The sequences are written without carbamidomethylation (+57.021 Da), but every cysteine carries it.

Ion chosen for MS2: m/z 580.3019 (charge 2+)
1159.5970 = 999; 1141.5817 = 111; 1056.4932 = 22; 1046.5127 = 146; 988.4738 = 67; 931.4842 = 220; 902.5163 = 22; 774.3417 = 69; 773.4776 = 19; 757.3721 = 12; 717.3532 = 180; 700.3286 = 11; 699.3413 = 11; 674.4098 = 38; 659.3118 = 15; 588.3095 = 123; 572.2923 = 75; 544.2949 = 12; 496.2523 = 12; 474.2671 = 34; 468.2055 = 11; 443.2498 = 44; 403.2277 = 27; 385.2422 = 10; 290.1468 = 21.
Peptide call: LDK(hib)ENAIDR (45%) or LDK(hib)ENALDR (45%)
Measured neutral mass: 1158.589 Da
Peak annotations (first sequence): y2 at 290.1468, y3 at 403.2277, y4 at 474.2671, y5 at 588.3095, y6 at 717.3532, y7 at 931.4842, y8 at 1046.5127, b3 at 443.2498, b4 at 572.2923, b6 at 757.3721, y6-H2O at 699.3413, y6-NH3 at 700.3286, a4 at 544.2949, parent at 1159.5970

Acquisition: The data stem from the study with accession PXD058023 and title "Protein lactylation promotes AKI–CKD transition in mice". The sample comes from Mus musculus. The protein sample was treated with trypsin for digestion. What were the spectra measured on? timsTOF Pro. Fragment peaks have been charge-reduced to 1+ wherever their charge could be determined.